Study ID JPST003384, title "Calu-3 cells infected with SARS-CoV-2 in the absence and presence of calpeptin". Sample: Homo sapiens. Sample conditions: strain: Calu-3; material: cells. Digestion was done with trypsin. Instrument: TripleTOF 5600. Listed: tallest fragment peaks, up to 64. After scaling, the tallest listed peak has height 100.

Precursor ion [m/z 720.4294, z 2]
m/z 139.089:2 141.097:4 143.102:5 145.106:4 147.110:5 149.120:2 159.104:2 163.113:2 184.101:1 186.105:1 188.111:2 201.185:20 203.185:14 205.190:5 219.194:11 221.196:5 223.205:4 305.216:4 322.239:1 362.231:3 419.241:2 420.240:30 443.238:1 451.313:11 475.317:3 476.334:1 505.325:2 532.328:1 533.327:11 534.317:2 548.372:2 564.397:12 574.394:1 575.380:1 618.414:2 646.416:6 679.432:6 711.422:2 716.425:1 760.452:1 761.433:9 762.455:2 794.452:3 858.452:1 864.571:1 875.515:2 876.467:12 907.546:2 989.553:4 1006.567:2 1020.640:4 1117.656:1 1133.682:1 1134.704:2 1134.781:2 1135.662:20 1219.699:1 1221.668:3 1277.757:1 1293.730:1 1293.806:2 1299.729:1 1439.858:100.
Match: (itraq8)-DLIDDLK(itraq8)
Probability: 0.50
Could also be: (itraq8)-DLLDDLK(itraq8) [0.50]
Neutral mass: 1438.844 Da
Annotated peaks under the best match: 305.216 is cleaved tag | 420.240 is b1 | 451.313 is y1 | 505.325 is a2 | 533.327 is b2 | 564.397 is y2 | 618.414 is a3 | 646.416 is b3 | 679.432 is y3 | 711.422 is parent-18(2+) | 761.433 is b4 | 794.452 is y4 | 858.452 is b5-18 | 876.467 is b5 | 907.546 is y5 | 989.553 is b6 | 1020.640 is y6 | 1439.858 is parent